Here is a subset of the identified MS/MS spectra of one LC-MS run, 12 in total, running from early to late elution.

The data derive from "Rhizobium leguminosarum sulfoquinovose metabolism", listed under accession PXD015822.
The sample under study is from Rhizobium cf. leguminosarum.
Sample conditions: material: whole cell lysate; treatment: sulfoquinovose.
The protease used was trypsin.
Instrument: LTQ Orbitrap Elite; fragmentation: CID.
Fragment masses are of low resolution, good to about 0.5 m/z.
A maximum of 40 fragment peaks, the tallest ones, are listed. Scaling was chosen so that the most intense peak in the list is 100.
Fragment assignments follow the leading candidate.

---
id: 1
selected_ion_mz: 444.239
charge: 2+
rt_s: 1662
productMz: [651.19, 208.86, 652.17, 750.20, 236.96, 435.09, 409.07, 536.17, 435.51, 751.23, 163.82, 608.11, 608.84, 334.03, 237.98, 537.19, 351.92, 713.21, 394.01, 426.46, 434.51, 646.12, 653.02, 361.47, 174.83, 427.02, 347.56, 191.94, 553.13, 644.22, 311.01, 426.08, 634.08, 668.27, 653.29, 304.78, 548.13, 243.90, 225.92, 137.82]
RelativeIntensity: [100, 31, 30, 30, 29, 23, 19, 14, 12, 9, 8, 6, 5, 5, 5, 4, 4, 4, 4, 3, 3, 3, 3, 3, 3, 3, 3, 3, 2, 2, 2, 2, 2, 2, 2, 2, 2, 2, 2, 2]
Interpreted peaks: y1+ +R 174.83, y4+ +TIF 536.17, y5+ +D 651.19, y6+ +V 750.20, b2+ +HV 236.96, b3+ +D 351.92, b6+ +TIF 713.21, y5-NH3+ 634.08, b3-H2O+ 334.03, b5-H2O+ 548.13, a2+ 208.86, y4+ M+1 537.19, y5+ M+1 652.17, y6+ M+1 751.23
Possible peptides:
1. HVDTIFR [99%]
Mods: none

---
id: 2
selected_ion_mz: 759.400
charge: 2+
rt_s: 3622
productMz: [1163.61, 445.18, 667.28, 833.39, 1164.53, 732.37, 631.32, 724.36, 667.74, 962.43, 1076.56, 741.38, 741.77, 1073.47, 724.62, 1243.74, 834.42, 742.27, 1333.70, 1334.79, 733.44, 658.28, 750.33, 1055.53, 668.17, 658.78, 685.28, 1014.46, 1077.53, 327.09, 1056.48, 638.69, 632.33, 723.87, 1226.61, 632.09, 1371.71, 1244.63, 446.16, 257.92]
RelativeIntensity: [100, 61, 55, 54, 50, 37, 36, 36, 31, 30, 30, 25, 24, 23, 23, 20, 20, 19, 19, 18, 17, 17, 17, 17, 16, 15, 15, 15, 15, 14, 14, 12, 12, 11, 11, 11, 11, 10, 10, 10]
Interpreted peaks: y4+ 445.18, y5+ +W 631.32, y6+ +T 732.37, y7+ +T 833.39, y8+ +E 962.43, y9+ +N 1076.56, y10+ +S 1163.61, y12+ +GL 1333.70, y12++ 667.74, y13++ +I 724.36, b7+ 685.28, b10+ +TTW 1073.47, b12+ +GI 1243.74, b13+ +Q 1371.71, y12-H2O++ 658.28, b10-H2O+ 1055.53, b12-NH3+ 1226.61, prec-H2O++ 750.33, y4+ M+1 446.16, y6+ M+1 733.44, y7+ M+1 834.42, y9+ M+1 1077.53, y10+ M+1 1164.53, b12+ M+1 1244.63, y12+ M+1 1334.79
Possible peptides:
1. AIGLSNETTWGIQK [99%]
Mods: none

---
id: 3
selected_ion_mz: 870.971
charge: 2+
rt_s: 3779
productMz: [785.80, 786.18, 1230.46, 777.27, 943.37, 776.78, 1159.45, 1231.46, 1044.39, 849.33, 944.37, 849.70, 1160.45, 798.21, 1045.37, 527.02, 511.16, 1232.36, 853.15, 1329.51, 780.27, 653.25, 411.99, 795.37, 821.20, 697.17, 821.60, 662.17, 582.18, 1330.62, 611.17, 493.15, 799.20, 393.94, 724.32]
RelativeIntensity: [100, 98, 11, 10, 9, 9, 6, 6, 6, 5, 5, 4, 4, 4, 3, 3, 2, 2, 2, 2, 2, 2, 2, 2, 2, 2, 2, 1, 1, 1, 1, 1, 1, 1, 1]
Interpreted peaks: y6+ 662.17, y9+ +PLA 943.37, y10+ +T 1044.39, y11+ +D 1159.45, y12+ +A 1230.46, y16++ 785.80, b6+ 511.16, b7+ +A 582.18, b8+ +D 697.17, b9+ +T 798.21, y16-H2O++ 776.78, b6-H2O+ 493.15, b9+ M+1 799.20, y9+ M+1 944.37, y10+ M+1 1045.37, y11+ M+1 1160.45, y12+ M+1 1231.46
Possible peptides:
1. VAPGSVADTPLATEITAK [90%]
Mods: none

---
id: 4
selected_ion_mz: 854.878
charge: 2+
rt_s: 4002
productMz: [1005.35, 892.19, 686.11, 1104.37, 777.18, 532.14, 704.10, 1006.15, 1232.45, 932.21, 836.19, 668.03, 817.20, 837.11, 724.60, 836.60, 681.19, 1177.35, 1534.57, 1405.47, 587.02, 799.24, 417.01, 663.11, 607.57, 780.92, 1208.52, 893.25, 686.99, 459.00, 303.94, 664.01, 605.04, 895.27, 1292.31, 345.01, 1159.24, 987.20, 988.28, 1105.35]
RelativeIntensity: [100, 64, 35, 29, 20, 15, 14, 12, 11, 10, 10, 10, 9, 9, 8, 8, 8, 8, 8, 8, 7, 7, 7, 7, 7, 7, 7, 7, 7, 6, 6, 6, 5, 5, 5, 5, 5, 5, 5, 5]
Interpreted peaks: y2+ +ER 303.94, y3+ +I 417.01, y4+ +D 532.14, y5+ +M 663.11, y6+ +N 777.18, y7+ +D 892.19, y8+ +L 1005.35, y9+ +V 1104.37, y10+ +Q 1232.45, y11++ +E 681.19, y12++ +S 724.60, b5+ 605.04, b6+ +V 704.10, b7+ +L 817.20, b8+ +D 932.21, b10+ +NM 1177.35, b11+ +D 1292.31, b12+ +I 1405.47, b13+ +E 1534.57, y8-H2O+ 987.20, b4-H2O+ 459.00, b5-H2O+ 587.02, b6-H2O+ 686.11, b7-H2O+ 799.24, b10-H2O+ 1159.24, y7+ M+1 893.25, y9+ M+1 1105.35
Possible peptides:
1. EMSEQVLDNMDIER [99%]
Mods: none

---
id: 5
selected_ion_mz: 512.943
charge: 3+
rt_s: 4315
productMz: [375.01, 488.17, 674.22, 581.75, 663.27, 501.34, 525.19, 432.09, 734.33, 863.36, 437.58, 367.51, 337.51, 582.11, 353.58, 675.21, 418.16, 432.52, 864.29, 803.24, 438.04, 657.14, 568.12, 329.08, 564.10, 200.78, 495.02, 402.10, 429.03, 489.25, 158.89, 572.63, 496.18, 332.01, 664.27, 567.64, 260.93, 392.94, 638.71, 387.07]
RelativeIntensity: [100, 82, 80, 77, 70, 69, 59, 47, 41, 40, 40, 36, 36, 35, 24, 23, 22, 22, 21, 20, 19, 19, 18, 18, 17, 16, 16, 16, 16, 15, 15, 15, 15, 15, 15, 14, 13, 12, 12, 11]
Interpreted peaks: y2+ +NK 260.93, y3+ +N 375.01, y4+ +L 488.17, y5+ +W 674.22, y5++ 337.51, y6+ +E 803.24, y6++ 402.10, y7++ +A 437.58, b5+ 564.10, b6+ +V 663.27, b6++ 332.01, b7+ +A 734.33, b7++ 367.51, b8+ +E 863.36, b8++ 432.09, b9++ +W 525.19, b10++ +L 581.75, b11++ +N 638.71, immonium W 158.89, y4+ M+1 489.25, b6+ M+1 664.27, y5+ M+1 675.21, b8+ M+1 864.29
Possible peptides:
1. EHILAVAEWLNNK [99%]
Mods: none

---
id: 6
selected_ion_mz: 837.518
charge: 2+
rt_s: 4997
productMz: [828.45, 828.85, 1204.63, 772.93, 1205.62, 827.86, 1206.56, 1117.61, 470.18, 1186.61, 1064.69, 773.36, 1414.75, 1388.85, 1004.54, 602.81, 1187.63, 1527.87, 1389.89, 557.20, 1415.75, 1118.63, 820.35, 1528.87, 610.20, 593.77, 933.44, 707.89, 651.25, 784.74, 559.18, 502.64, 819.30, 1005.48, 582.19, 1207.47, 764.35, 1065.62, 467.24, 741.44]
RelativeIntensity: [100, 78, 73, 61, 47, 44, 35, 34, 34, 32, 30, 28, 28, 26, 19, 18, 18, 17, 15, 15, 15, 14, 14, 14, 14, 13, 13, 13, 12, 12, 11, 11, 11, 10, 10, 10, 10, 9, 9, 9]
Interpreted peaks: y4+ 470.18, y5+ +S 557.20, y7+ +AL 741.44, y10+ +PIL 1064.69, y13+ +PQV 1388.85, y14++ +R 772.93, b5+ 610.20, b7+ +PI 820.35, b8+ +L 933.44, b8++ 467.24, b9+ +A 1004.54, b10+ +L 1117.61, b11+ +S 1204.63, b11++ 602.81, b13+ +PI 1414.75, b13++ 707.89, b14+ +I 1527.87, b11-H2O+ 1186.61, a5+ or y11++ 582.19, prec-H2O++ 828.45, b9+ M+1 1005.48, y10+ M+1 1065.62, b10+ M+1 1118.63, b11+ M+1 1205.62, y13+ M+1 1389.89, b13+ M+1 1415.75, b14+ M+1 1528.87
Possible peptides:
1. ERPQVPILALSPIIK [99%]
Mods: none

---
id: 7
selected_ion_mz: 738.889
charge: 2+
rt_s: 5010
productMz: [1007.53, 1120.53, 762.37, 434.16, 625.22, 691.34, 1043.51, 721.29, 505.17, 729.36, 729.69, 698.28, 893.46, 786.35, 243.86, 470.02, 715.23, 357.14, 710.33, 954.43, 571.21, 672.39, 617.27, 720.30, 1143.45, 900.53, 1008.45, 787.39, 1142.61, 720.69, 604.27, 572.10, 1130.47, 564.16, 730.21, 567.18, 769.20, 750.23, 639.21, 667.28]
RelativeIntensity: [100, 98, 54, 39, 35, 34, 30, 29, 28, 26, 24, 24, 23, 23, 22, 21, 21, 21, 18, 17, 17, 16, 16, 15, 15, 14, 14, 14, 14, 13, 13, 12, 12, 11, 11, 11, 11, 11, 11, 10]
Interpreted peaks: y4+ 434.16, y5+ +A 505.17, y6+ +V 604.27, y7+ +S 691.34, y8+ +A 762.37, y9+ +M 893.46, y10+ +N 1007.53, y11+ +I 1120.53, y12++ +I 617.27, b3+ +DGA 243.86, b4+ +I 357.14, b5+ +I 470.02, b7+ +NM 715.23, b8+ +A 786.35, b11+ +SVA 1043.51, b12+ +S 1130.47, b6-NH3+ 567.18, b7-NH3+ 698.28, b8-NH3+ 769.20, b10-H2O+ 954.43, prec-H2O++ 729.69, b8+ M+1 787.39, y10+ M+1 1008.45
Possible peptides:
1. DGAIINMASVASSIK [99%]
Mods: none

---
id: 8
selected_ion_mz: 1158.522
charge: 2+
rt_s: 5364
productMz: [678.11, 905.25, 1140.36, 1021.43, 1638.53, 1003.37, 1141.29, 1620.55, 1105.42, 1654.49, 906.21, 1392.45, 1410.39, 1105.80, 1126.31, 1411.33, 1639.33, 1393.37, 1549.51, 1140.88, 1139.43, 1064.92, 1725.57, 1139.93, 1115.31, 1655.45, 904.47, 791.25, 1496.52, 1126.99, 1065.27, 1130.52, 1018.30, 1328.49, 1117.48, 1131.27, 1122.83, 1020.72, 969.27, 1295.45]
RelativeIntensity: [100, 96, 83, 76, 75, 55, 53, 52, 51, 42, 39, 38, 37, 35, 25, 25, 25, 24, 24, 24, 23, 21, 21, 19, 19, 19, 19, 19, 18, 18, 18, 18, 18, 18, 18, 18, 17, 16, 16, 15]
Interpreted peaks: y6+ 678.11, y7+ +I 791.25, y9+ +PD 1003.37, y14+ 1496.52, y16+ +GT 1654.49, y17+ +A 1725.57, b15+ 1410.39, b17+ +DI 1638.53, b14-H2O+ 1295.45, b15-H2O+ 1392.45, b17-H2O+ 1620.55, b15-H2O+ M+1 1393.37, b15+ M+1 1411.33, y16+ M+1 1655.45
Possible peptides:
1. GFDASLAGTGSSDM(ox)PDIPAEFSK [90%]
Mods: oxidation on M14

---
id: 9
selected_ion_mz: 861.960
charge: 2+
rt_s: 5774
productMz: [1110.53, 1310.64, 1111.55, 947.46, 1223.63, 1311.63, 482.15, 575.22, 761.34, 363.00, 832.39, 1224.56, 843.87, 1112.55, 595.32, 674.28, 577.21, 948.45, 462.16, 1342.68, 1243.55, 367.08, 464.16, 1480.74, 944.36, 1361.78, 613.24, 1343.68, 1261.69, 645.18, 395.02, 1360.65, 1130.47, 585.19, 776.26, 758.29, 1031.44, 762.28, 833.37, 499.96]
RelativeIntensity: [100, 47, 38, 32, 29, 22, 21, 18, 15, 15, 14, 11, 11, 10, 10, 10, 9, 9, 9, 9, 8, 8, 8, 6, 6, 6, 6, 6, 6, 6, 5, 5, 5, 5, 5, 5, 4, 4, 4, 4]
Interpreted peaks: y3+ +SEK 363.00, y4+ +V 462.16, y5+ +L 575.22, y6+ +V 674.28, y7+ +S 761.34, y8+ +A 832.39, y9+ +D 947.46, y10+ +Y 1110.53, y11+ +I 1223.63, y12+ +S 1310.64, y14+ +GL 1480.74, b6+ 613.24, b7+ +Y 776.26, b12+ 1261.69, b13+ +V 1360.65, b4-H2O+ 395.02, b5-H2O+ 482.15, b6-H2O+ 595.32, b7-H2O+ 758.29, b9-H2O+ 944.36, b10-H2O+ 1031.44, b11-H2O+ 1130.47, b12-H2O+ 1243.55, b13-H2O+ 1342.68, a6+ 585.19, y7+ M+1 762.28, y8+ M+1 833.37, y9+ M+1 948.45, y10+ M+1 1111.55, y11+ M+1 1224.56, y12+ M+1 1311.63
Possible peptides:
1. ELGLSIYDASVLVSEK [99%]
Mods: none

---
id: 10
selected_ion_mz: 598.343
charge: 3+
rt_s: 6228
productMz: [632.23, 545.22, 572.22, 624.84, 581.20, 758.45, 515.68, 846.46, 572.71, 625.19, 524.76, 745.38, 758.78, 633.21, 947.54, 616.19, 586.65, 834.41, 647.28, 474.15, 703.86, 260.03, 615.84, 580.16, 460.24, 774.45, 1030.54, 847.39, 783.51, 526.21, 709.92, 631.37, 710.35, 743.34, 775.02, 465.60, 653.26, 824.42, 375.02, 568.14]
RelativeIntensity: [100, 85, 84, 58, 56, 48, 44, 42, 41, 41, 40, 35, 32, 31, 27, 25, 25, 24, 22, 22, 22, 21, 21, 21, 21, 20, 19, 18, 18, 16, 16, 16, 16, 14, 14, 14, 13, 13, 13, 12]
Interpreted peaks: y2+ +LK 260.03, y3+ +D 375.02, y5+ +GI 545.22, y6+ +S 632.23, y7+ +L 745.38, y8+ +T 846.46, y15++ 783.51, b8+ 834.41, b9+ +L 947.54, b9++ 474.15, b10++ +T 524.76, b11++ +L 581.20, b12++ +S 624.84, b13++ +G 653.26, b14++ +I 709.92, b16++ +DL 824.42, y15-H2O++ 774.45, b10-H2O+ 1030.54, b12-H2O++ 615.84, b15-H2O++ 758.45, y6+ M+1 633.21, y8+ M+1 847.39
Possible peptides:
1. NIGHLADLLTLSGIDLK [99%]
Mods: none

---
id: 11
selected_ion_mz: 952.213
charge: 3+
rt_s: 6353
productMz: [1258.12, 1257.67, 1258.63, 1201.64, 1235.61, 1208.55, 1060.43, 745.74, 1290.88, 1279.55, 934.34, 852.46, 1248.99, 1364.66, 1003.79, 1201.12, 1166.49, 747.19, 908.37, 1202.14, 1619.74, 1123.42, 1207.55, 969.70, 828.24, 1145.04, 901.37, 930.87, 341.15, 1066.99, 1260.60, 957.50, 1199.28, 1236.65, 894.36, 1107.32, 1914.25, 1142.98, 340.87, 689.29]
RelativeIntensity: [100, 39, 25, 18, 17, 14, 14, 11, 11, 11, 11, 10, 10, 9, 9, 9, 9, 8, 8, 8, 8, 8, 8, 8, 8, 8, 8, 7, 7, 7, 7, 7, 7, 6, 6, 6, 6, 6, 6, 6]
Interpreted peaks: y3+ +PPK 341.15, y13+ 1235.61, y14+ +E 1364.66, b15++ 745.74, b16+ +E 1619.74, b18++ +PV 908.37, b22++ 1066.99, b24++ +GV 1145.04, b25++ +L 1201.64, b26++ +I 1258.12, y9-NH3+ 894.36, b13-H2O+ 1260.60, y13+ M+1 1236.65
Possible peptides:
1. IVTLHDASTVAAVIVEPVAGSTGVLIPPK [90%]
Mods: none

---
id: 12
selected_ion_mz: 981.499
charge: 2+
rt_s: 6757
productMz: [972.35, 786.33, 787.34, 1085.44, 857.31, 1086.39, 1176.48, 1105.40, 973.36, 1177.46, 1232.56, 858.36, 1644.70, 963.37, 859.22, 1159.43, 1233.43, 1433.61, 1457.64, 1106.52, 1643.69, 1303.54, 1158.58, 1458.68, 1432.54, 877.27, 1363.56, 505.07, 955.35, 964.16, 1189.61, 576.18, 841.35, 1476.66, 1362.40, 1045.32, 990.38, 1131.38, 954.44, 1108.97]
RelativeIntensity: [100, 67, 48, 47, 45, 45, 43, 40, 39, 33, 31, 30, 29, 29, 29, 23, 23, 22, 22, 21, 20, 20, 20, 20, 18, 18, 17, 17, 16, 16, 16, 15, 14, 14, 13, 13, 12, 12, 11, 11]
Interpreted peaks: y4+ 505.07, y5+ +A 576.18, y7+ +PL 786.33, y8+ +A 857.31, y10+ +LD 1085.44, y11+ +F 1232.56, y12+ +A 1303.54, y13+ +E 1432.54, b8+ 877.27, b9+ +L 990.38, b10+ +D 1105.40, b11+ +A 1176.48, b14+ +PLA 1457.64, b15+ +W 1643.69, y9-H2O+ 954.44, y9-NH3+ 955.35, y8+ M+1 858.36, b10+ M+1 1106.52, b11+ M+1 1177.46, y11+ M+1 1233.43, b14+ M+1 1458.68
Possible peptides:
1. TLSEVEAFLDAPLAWSGR [99%]
Mods: none